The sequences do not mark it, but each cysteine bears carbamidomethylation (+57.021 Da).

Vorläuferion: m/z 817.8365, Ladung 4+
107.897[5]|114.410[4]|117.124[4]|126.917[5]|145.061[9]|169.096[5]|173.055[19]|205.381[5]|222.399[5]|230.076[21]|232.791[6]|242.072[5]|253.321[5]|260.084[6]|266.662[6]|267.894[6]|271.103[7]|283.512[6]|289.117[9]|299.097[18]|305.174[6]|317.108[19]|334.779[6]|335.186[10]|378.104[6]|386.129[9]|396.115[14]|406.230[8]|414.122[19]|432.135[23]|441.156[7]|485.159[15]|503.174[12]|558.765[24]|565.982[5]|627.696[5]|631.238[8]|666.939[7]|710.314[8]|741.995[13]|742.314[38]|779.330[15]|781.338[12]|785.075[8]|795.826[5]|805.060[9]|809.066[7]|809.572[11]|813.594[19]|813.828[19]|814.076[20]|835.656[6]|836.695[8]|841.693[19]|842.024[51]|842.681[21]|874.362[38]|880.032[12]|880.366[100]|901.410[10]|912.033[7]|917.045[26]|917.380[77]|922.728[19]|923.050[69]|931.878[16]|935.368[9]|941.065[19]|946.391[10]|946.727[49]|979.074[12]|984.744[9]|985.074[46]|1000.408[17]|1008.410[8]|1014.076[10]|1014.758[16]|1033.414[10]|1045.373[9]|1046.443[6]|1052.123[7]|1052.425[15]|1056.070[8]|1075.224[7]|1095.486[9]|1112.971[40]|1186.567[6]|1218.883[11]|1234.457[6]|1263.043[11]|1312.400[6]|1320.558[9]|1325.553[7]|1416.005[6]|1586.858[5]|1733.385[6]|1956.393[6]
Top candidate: N[+0.9840]GGSDAQDGNQPQHNGESNEDSKDNHEASTK 0.99
Explained intensity: 31%
Cleavages seen: 16 of 30
Neutral mass: 3267.317 Da
Order taken from the database: N1-G2, G9-Q11, P12-Q13, H14-N15, G16-E17, S18-D21, S22-K23, D24-H26, S29-K31
Labelled peaks:
  842.024 y23³⁺ 13C
  874.362 y16²⁺
  558.765 y10²⁺
  432.135 b5
  230.076 b3
  173.055 b2
  922.728 y25³⁺
  841.693 y23³⁺
  414.122 b5-H2O
  813.594 p-NH3⁴⁺
  317.108 b4
  299.097 b4-H2O
  485.159 b6-H2O
  741.995 y20³⁺
  880.032 y24³⁺
  503.174 b6
  781.338 y14²⁺
  901.410 y8
  335.186 y3
  946.391 y26³⁺
  145.061 a2
  984.744 y27³⁺
  1045.373 b11
  631.238 b7
  406.230 y4
  912.033 b26³⁺
  666.939 y18³⁺
  260.084 internal GSD

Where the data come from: The analysed material came from Homo sapiens. The peptide ions were fragmented by HCD.